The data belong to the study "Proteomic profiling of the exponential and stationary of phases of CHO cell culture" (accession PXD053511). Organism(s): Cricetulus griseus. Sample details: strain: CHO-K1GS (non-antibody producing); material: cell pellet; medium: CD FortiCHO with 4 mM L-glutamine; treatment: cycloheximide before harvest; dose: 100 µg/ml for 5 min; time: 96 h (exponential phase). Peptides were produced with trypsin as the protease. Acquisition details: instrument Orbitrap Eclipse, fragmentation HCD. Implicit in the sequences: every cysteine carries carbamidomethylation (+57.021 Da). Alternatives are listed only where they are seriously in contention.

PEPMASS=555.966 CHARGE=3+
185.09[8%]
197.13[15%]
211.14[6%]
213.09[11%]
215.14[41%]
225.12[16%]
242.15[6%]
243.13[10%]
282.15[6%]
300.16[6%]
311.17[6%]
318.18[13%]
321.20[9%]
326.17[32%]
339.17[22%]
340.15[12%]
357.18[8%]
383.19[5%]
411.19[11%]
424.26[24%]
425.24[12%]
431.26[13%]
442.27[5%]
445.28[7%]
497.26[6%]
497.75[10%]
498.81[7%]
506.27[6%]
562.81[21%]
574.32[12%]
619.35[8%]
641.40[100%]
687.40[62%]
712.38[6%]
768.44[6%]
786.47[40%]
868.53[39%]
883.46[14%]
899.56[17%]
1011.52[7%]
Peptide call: ELDAIIQDGVHNITK
Match confidence: strong, 90%
Alternative assignments: none
PTMs: none | Calculated mass: 1664.8733 Da | Explained intensity: 28% | Bonds covered: 6 of 14 | From protein: ATP-dependent RNA helicase SUPV3L1, mitochondrial (Supv3l1, G3H6T7) | Species: Cricetulus griseus | Order not fixed by the main ion series: E1-L2, D3-A4, G9-K15
Assignments: a2 = 215.14, b2-H2O = 225.12, b2 = 243.13, internal LDA = 300.16, b3-H2O = 340.15, internal IQD = 357.18, b4-H2O = 411.19, y9-H2O++ = 497.26, y9-NH3++ = 497.75, y9++ = 506.27, y10++ = 562.81, y11++ = 619.35, y13++ = 712.38, y7 = 768.44, y8 = 883.46, y9 = 1011.52
Probable second peptide in the scan: DPLVIELGQK, charge 2, m/z 556.32; its peaks: b2 = 213.09, b3 = 326.17, b4 = 425.24, y4 = 445.28, y5 = 574.32, y6 = 687.40, y7 = 786.47, y8 = 899.56